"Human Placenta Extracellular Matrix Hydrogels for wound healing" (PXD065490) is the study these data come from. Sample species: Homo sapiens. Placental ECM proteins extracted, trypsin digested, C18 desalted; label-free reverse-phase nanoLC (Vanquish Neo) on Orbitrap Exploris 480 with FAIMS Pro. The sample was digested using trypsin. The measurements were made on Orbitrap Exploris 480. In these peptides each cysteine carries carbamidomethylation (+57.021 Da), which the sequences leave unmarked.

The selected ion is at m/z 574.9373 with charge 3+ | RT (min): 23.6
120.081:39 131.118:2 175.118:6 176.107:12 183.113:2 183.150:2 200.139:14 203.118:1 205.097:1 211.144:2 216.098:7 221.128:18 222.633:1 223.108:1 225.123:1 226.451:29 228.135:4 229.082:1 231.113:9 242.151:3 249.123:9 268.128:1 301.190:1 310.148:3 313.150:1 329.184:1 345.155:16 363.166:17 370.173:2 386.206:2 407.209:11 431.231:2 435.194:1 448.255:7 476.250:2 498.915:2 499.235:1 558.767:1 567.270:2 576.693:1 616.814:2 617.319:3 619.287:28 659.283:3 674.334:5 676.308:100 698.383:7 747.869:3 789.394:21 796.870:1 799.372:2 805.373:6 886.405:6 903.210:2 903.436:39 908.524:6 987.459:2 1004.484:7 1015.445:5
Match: AKEEMSLSDLNSQDR - 0.85
Modifications: none | Chemical formula: C68H115N21O29S | Calculated monoisotopic mass: 1721.7890 Da | Mass error: +0.6 ppm | Explained intensity: 37% | Species: Homo sapiens
Annotation: [(175.118, "y1"), (183.113, "b2-NH3"), (200.139, "b2"), (301.190, "a3"), (310.148, "y5++"), (329.184, "b3"), (558.767, "y10-H2O++"), (619.287, "y5"), (659.283, "b6-NH3"), (676.308, "b6"), (789.394, "b7")]